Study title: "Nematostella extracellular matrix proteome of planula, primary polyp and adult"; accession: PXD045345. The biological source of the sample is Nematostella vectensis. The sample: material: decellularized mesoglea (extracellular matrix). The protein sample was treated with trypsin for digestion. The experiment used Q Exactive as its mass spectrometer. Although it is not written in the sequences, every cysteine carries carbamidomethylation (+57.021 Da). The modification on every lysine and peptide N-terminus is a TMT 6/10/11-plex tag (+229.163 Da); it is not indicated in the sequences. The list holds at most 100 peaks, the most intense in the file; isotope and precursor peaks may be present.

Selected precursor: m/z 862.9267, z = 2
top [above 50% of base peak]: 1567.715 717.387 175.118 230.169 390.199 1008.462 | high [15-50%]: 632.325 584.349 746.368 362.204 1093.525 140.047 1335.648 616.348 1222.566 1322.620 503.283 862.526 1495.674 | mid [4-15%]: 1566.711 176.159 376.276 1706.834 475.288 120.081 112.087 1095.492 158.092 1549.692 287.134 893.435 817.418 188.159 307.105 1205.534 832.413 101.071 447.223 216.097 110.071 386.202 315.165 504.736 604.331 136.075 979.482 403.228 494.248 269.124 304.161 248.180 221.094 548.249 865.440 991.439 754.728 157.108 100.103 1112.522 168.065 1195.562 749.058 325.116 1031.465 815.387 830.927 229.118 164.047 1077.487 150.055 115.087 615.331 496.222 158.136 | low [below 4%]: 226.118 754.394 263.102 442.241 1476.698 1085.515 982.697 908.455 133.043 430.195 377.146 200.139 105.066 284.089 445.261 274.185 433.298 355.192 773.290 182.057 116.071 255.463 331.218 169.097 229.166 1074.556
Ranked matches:
#1 CLENFDSQVVER	0.99
Modifications: only the fixed ones; Elemental formula: C70[13C]4H118N19[15N]O25S; Calculated mass: 1723.8402 Da; Error: -0.8 ppm; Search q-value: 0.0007; Species: Nematostella vectensis; Neutral mass: 1723.839 Da; Cleavage: one end was not made by the enzyme; Order not shown by the fragments: Q8-V9
Annotation: 101.071 is imm Q, 112.087 is imm R-NH3, 120.081 is imm F, 133.043 is imm C(cam), 157.108 is y1-H2O, 158.092 is y1-NH3, 175.118 is y1, 216.097 is internal SQ, 229.118 is internal VE, 230.169 is whole tag, 263.102 is internal FD, 287.134 is y2-NH3, 304.161 is y2, 315.165 is internal SQV, 362.204 is a1, 377.146 is internal NFD, 386.202 is y3-NH3, 390.199 is b1, 403.228 is y3, 430.195 is internal DSQV, 475.288 is a2, 503.283 is b2, 604.331 is a3, 632.325 is b3, 717.387 is y6, 746.368 is b4, 815.387 is y7-NH3, 832.413 is y7, 865.440 is a5, 893.435 is b5, 979.482 is y8, 991.439 is b6-NH3, 1008.462 is b6, 1077.487 is b7-H2O, 1093.525 is y9, 1095.492 is b7, 1205.534 is b8-H2O, 1222.566 is y10, 1322.620 is b9, 1335.648 is y11